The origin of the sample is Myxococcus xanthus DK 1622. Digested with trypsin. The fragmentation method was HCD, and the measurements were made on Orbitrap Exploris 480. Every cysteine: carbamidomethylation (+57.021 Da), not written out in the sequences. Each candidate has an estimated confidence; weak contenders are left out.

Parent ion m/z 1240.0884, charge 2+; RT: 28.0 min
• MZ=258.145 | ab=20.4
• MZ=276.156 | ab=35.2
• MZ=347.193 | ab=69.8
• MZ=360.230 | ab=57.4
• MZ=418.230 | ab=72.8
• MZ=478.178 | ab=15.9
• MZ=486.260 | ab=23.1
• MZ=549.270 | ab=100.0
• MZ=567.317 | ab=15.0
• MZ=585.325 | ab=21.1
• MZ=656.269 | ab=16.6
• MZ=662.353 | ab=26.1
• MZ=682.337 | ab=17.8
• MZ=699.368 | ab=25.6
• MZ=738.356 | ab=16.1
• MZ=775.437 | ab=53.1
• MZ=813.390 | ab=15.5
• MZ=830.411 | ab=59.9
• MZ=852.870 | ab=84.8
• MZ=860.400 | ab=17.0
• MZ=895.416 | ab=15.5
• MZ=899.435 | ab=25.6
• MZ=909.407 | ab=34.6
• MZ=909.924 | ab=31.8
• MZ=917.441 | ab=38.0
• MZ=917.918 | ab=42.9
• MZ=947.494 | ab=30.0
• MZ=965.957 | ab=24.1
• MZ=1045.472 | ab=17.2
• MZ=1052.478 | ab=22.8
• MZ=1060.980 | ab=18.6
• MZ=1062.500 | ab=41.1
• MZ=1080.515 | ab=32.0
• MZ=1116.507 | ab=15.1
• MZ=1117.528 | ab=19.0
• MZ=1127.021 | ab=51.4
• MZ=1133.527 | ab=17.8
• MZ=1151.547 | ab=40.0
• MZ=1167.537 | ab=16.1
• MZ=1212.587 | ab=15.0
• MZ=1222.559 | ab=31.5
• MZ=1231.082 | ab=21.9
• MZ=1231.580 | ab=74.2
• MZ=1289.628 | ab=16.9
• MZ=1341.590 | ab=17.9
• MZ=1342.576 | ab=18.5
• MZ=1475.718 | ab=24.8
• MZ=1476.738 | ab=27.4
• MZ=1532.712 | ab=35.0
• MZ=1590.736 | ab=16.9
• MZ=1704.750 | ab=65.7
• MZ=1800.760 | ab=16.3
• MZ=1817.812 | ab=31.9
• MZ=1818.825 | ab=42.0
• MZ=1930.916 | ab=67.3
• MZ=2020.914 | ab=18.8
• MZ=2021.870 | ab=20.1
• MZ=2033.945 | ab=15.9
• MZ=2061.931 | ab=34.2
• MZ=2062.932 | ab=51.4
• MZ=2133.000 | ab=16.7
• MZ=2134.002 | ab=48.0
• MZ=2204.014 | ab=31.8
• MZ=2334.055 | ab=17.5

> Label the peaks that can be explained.
y2 +EK (276.156); y3 +A (347.193); y4 +A (418.230); y5 +M (549.270); y6 +I (662.353); y7 +L (775.437); y9 +GD (947.494); y13 (1475.718); y13++ (738.356); y14 +D (1590.736); y15++ +E (860.400); y16++ +D (917.918); y18 +AD (2020.914); b3 +FVI (360.230); b13 (1532.712); b15 +GD (1704.750); b15++ (852.870); b16 +L (1817.812); b16++ (909.407); b17 +I (1930.916); b17++ (965.957); b18 +M (2061.931); b19 +A (2133.000); b20 +A (2204.014); y2-H2O (258.145); b16-NH3 (1800.760); a18 (2033.945); precursor-H2O++ (1231.082); precursor-NH3++ (1231.580); b16 isotope (1818.825); b18 isotope (2062.932)

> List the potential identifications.
1. FVIVADDEDRENEGDLIMAAEK, near certain